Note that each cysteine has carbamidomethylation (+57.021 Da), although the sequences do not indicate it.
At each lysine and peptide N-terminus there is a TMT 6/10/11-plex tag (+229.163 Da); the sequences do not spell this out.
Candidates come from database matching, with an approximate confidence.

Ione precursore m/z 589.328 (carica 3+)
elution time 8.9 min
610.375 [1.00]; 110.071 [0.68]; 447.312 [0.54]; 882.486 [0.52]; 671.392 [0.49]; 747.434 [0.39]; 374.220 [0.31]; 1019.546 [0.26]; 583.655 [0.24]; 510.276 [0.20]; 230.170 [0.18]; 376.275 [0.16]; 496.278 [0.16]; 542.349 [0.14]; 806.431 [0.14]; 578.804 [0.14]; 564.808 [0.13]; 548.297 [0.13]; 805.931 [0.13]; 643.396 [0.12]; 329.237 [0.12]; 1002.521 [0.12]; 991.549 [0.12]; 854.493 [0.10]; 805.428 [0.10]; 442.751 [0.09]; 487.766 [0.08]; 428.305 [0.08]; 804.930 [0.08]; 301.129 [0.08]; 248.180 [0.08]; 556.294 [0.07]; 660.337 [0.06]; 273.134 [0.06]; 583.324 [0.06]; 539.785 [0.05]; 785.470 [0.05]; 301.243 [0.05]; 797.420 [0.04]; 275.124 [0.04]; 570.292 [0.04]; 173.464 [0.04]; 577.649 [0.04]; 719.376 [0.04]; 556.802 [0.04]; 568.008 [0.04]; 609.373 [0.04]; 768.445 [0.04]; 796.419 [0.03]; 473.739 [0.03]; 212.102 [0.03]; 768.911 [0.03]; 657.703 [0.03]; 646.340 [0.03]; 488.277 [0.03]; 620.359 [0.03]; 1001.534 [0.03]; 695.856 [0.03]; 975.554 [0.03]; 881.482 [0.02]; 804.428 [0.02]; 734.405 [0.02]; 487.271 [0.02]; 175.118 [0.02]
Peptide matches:
* VVNEPNHHYAK	0.99
Chemical formula: C74[13C]8H126N20[15N]2O21 | Matched intensity: 81% | Bonds covered: 10 of 10 | Source protein: L-glutamate gamma-semialdehyde dehydrogenase (CTHT_0060010, G0SEX2) | Precursor neutral mass: 1764.962 Da | Residues whose order the peaks leave open: none
Fragment matches:
mz,ion
110.071,Imm-H
212.102,internal-PN
230.170,whole tag
273.134,internal-HY-CO
275.124,internal-HH
301.129,internal-HY
301.243,a1
329.237,b1
374.220,y4 2+
376.275,y1
428.305,b2
442.751,y5 2+
447.312,y2
510.276,b7 2+
539.785,y7-NH3 2+
542.349,b3
548.297,y7 2+
570.292,b8-NH3 2+
578.804,b8 2+
583.324,precursor-H2O 3+
583.655,precursor-NH3 3+
610.375,y3
643.396,a4
660.337,b9 2+
671.392,b4
695.856,b10 2+
719.376,y10 2+
747.434,y4
768.445,b5
854.493,a6
882.486,b6
991.549,a7
1001.534,b7-H2O
1002.521,b7-NH3
1019.546,b7

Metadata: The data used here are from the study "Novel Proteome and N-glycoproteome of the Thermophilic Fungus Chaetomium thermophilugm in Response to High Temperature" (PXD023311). Species: Thermochaetoides thermophila. Experimental condition: strain: CGMCC 3.17990; material: mycelium; medium: CCM medium; time: 3 days growth; temperature: 30, 50 and 55 °C mixed in one TMT set; fraction: 16. Proteins were subjected to digestion with trypsin. Peptides were fragmented with HCD and the spectra were recorded on Q Exactive Plus.